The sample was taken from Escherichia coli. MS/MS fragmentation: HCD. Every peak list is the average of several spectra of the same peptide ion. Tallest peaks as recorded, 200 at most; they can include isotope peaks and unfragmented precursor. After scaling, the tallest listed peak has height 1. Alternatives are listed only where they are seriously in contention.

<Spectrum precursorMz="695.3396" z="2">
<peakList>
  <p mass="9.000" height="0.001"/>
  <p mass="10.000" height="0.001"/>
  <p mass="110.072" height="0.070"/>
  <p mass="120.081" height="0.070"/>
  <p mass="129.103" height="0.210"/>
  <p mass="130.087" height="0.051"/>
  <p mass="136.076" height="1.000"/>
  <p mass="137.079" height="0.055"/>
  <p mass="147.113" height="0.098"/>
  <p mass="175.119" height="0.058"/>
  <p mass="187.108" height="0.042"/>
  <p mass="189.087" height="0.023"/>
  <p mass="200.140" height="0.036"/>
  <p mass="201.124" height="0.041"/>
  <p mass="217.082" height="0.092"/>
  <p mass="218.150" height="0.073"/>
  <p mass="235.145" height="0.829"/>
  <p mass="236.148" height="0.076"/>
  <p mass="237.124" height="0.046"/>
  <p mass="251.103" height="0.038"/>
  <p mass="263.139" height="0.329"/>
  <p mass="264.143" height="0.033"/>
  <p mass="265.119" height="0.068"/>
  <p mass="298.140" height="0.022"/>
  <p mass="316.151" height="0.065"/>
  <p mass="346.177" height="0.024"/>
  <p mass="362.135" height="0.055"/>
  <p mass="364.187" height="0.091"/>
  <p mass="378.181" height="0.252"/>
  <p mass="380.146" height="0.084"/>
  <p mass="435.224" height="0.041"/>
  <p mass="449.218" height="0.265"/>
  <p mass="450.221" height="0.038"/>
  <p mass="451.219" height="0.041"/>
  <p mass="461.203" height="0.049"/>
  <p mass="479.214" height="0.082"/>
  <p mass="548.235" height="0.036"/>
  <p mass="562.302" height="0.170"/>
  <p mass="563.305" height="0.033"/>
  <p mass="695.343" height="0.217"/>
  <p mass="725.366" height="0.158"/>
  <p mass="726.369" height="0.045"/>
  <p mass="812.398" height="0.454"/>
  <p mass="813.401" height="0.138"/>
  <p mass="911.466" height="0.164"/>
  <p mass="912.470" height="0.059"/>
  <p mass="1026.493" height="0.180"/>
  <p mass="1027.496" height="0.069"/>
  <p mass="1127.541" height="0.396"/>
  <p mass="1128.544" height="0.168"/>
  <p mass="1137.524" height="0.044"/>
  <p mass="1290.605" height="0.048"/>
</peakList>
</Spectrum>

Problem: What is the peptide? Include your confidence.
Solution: VYTDVSYLAC(cam)AK, probability 99%

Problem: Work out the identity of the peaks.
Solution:
y1-H2O: 129.103
y1-NH3: 130.087
immonium Y: 136.076
immonium Y isotope: 137.079
y1: 147.113
internal VS: 187.108
internal TD-CO: 189.087
y2-H2O: 200.140
y2-NH3: 201.124
internal TD: 217.082
y2: 218.150
a2: 235.145
a2 isotope: 236.148
internal YT-CO: 237.124
internal SY: 251.103
b2: 263.139
b2 isotope: 264.143
internal YT: 265.119
internal TDV-H2O: 298.140
internal TDV: 316.151
b3-H2O: 346.177
internal YTD-H2O: 362.135
b3: 364.187
y3: 378.181
internal YTD: 380.146
internal SYLA: 435.224
y4: 449.218
y4 isotope: 450.221
a4: 451.219
b4-H2O: 461.203
b4: 479.214
y5: 562.302
y5 isotope: 563.305
parent^2+: 695.343
y6: 725.366
y6 isotope: 726.369
y7: 812.398
y7 isotope: 813.401
y8: 911.466
y8 isotope: 912.470
y9: 1026.493
y9 isotope: 1027.496
y10: 1127.541
y10 isotope: 1128.544
y11: 1290.605